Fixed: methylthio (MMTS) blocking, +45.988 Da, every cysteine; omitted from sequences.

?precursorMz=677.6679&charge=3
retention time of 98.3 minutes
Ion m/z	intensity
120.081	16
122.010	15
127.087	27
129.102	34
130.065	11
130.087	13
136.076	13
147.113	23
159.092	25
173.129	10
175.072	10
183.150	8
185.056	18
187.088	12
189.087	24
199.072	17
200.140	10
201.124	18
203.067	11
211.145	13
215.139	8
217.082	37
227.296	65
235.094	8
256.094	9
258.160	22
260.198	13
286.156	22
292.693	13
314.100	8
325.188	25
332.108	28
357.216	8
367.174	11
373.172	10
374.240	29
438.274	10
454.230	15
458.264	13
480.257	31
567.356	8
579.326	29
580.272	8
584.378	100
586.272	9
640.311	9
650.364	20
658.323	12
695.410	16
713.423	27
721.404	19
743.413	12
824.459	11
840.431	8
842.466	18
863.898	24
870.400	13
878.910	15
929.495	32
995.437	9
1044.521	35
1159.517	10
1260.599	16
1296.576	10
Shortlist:
  VWSLDGISEDSEEPINLK	0.99
Mods: none; Explained intensity: 50%; Bonds covered: 11 of 17; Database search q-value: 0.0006
Ions assigned: 129.102 -> y1-H2O, 130.087 -> y1-NH3, 147.113 -> y1, 159.092 -> imm W, 258.160 -> a2, 260.198 -> y2, 286.156 -> b2, 292.693 -> y5^2+, 314.100 -> int SED-H2O, 325.188 -> int PIN, 332.108 -> int SED, 357.216 -> y6^2+, 373.172 -> int SLDG, 374.240 -> y3, 438.274 -> int PINL, 454.230 -> int EPIN, 567.356 -> y5-NH3, 584.378 -> y5, 640.311 -> b6-H2O, 658.323 -> b6, 695.410 -> y6-H2O, 713.423 -> y6, 824.459 -> y7-H2O, 840.431 -> b8-H2O, 842.466 -> y7, 929.495 -> y8, 1044.521 -> y9, 1260.599 -> y11

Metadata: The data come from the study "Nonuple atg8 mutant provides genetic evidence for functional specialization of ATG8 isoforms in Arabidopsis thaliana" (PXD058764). Biological source: Arabidopsis thaliana. Digest: trypsin. Instrument: Orbitrap Exploris 480 (fragmentation by HCD).